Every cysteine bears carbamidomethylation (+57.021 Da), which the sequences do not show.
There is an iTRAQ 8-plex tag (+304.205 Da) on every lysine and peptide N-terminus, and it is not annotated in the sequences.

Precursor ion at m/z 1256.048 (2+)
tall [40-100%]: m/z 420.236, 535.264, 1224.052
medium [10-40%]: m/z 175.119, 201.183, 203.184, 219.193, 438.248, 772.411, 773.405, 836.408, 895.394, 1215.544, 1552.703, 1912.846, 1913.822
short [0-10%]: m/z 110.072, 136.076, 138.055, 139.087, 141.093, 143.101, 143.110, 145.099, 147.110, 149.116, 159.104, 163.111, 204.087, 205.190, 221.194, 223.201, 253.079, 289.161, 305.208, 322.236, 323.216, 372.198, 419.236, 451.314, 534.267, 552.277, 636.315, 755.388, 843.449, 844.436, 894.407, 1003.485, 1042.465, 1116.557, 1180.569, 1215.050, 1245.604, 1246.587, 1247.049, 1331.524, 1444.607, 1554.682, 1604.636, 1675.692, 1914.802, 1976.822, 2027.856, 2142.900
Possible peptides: {"DN[+0.9840]TSGDFCELCAP[+15.9949]GFVMNR": 0.98}
Modified residues: deamidation on N2 and oxidation on P13
Elemental formula: C97[13C]7H159N28[15N]O37S3
Matched intensity: 39%
Backbone bonds with an ion: 11 of 18
Marked peaks: 175.119 (y1+), 289.161 (y2+), 836.408 (y7+), 1180.569 (y10+), 1976.822 (y17+), 420.236 (b1+), 535.264 (b2+), 636.315 (b3+), 895.394 (b6+), 1042.465 (b7+), 1331.524 (b9+), 1444.607 (b10+), 1604.636 (b11+), 1675.692 (b12+), 1247.049 (precursor-H2O++)

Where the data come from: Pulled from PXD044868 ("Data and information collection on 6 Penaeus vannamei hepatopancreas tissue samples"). Sample species: Penaeus vannamei. Recorded for this sample: material: hepatopancreas; treatment: white spot syndrome virus infection; time: 12 h post infection. The proteins had been digested by trypsin. Instrument of acquisition: Q Exactive HF.